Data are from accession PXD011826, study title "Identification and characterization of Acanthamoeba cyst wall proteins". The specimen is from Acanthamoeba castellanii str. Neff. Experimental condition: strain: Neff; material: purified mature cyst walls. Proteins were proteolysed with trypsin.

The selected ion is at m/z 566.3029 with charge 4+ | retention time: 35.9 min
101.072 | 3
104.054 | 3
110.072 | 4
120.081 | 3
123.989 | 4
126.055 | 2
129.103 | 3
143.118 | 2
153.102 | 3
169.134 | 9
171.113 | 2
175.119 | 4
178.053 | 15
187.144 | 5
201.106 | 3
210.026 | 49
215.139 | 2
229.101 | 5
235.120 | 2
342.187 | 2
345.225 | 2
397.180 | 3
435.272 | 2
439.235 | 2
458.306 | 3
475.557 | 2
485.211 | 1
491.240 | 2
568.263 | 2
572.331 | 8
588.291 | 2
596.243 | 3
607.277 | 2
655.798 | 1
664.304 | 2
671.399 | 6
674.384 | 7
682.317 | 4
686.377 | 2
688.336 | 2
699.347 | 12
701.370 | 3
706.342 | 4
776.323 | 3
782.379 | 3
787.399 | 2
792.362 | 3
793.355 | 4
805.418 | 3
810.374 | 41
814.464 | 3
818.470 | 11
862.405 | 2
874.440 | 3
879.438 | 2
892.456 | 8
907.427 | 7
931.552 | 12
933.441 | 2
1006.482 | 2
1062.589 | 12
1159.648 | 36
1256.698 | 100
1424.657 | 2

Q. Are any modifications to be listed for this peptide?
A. No.

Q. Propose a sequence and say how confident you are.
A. TLDHTNQPVPPMLFVHLFR
Confidence: 99%

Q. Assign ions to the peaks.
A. 101.07 -> Imm-Q, 104.05 -> Imm-M, 110.07 -> Imm-H, 120.08 -> Imm-F, 175.12 -> y1, 187.14 -> a2, 201.11 -> internal PM-CO, 215.14 -> b2, 229.10 -> internal PM, 342.19 -> internal PML, 397.18 -> b7-NH3++, 435.27 -> y3, 439.24 -> internal PPML, 572.33 -> y4, 664.30 -> b6-H2O, 671.40 -> y5, 682.32 -> b6, 782.38 -> a7, 787.40 -> b14-H2O++, 792.36 -> b7-H2O, 793.36 -> b7-NH3, 810.37 -> b7, 818.47 -> y6, 879.44 -> a8, 907.43 -> b8, 931.55 -> y7, 1062.59 -> y8, 1159.65 -> y9, 1256.70 -> y10

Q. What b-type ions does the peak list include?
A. b2, b6, b7 and b8.

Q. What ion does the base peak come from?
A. The signal at m/z 1256.698 is annotated y10: the last 10 residues (PPMLFVHLFR), charge 1+.

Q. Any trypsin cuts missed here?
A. No.

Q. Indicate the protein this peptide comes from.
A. Ubiquitin carboxyl-terminal hydrolase (ACA1_296830, L8HLL6), residues 164 to 182.